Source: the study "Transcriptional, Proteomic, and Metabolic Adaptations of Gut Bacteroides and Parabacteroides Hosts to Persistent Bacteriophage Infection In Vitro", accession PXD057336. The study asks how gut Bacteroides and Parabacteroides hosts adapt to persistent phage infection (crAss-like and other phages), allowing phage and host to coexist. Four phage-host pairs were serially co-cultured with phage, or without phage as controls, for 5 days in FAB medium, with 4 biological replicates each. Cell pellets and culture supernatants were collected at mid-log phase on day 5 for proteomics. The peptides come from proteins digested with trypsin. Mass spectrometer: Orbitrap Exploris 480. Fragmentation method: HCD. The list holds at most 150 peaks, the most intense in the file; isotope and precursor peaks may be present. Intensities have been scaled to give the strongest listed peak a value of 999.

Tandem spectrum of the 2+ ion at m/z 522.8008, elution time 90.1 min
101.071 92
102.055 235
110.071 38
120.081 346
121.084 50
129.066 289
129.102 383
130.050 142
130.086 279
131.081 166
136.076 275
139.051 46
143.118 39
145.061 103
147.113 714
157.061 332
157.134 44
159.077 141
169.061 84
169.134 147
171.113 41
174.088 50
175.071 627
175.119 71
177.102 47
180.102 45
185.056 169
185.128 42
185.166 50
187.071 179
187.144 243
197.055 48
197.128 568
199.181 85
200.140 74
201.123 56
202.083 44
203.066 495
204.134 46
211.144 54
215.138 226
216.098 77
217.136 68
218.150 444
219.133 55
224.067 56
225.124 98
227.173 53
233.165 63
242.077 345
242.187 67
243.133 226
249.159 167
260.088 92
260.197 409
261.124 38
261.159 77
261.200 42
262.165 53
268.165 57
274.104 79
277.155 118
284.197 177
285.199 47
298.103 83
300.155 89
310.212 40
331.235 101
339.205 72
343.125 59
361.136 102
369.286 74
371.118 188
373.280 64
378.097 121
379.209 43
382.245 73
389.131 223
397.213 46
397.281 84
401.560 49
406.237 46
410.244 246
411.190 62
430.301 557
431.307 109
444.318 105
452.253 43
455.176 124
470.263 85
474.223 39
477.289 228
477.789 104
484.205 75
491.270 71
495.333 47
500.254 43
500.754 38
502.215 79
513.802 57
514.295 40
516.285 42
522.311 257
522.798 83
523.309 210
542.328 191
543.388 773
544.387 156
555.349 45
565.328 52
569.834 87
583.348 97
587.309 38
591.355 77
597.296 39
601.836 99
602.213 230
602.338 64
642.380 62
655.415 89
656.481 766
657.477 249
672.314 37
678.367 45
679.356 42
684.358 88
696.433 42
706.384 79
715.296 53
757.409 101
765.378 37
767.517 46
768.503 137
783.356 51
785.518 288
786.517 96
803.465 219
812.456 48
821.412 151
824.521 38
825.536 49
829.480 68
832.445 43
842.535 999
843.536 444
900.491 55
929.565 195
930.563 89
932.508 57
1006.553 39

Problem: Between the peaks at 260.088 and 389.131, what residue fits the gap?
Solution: Taking the difference yields 129.043, in agreement with glutamate (E), residue mass 129.043.

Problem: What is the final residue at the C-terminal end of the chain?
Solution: K (lysine).

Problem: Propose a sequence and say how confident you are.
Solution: {"N(+0.98)SGEILGIIK": 0.99}

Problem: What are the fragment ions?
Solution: 842.535 y8, 543.388 y5, 147.113 y1, 175.071 a2, 430.301 y4, 203.066 b2, 843.536 y8 isotope, 260.197 y2, 129.102 y1-H2O, 242.077 b3-H2O, 785.518 y7, 130.086 y1-NH3, 102.055 imm(E), 215.138 EI-CO internal, 243.133 EI internal, 389.131 b4, 929.565 y9, 371.118 b4-H2O, 187.071 GE internal, 284.197 ILG internal, 185.056 b2-H2O, 544.387 y5 isotope, 159.077 GE-CO internal, 431.307 y4 isotope, 145.061 SG internal, 361.136 a4, 225.124 EI-H2O internal, 786.517 y7 isotope, 260.088 b3, 300.155 GEI internal, 930.563 y9 isotope, 199.181 IL-CO internal, 169.061 GE-H2O internal, 397.281 ILGI internal, 522.798 p^2, 502.215 b5, 274.104 SGE internal, 484.205 b5-H2O, 242.187 y2-H2O, 373.280 y3, 227.173 IL internal, 285.199 ILG internal isotope, 261.200 y2 isotope, 171.113 LG internal, 474.223 a5, 143.118 LG-CO internal, 824.521 y8-H2O, 672.314 b7

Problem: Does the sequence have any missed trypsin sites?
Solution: No, none.

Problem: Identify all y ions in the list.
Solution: y1, y2, y3, y4, y5, y7, y8 and y9.